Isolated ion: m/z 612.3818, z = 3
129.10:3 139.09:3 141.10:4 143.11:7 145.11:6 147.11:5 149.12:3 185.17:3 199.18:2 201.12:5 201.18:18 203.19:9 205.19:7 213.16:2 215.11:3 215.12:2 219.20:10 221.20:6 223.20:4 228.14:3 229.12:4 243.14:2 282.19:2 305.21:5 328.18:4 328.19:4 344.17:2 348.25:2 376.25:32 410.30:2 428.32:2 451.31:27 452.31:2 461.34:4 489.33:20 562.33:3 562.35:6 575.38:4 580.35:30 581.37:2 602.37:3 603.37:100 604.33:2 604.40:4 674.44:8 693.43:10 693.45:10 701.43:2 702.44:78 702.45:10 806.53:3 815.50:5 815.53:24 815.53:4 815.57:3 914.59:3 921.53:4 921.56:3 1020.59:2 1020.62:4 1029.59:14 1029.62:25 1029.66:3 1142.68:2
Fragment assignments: 201.12 = DL-CO internal, 229.12 = DL internal, 305.21 = cleaved tag, 376.25 = b1, 451.31 = y1, 461.34 = a2, 489.33 = b2, 562.35 = y2-H2O, 575.38 = a3, 580.35 = y2, 603.37 = b3, 693.45 = y3, 702.44 = b4, 806.53 = y4, 815.53 = b5, 914.59 = b6, 921.56 = y5, 1020.62 = y6, 1029.62 = b7
ID: (itraq8)-ALNVIVDLLEK(itraq8), probability 0.99
Molecular formula: C70[13C]14H147N19[15N]2O23
Precursor mass error: -8.3 ppm
Matched intensity: 62%
Bonds covered: 10 of 10
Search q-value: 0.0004
Protein's organism: Felis catus
Order not fixed by the main ion series: none

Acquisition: Organism of origin: Felis catus. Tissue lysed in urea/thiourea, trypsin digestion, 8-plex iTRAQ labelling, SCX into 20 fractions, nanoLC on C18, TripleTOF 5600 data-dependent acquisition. Conditions of this sample: time: 7 days post-infection. enzyme=trypsin. Which instrument? TripleTOF 5600.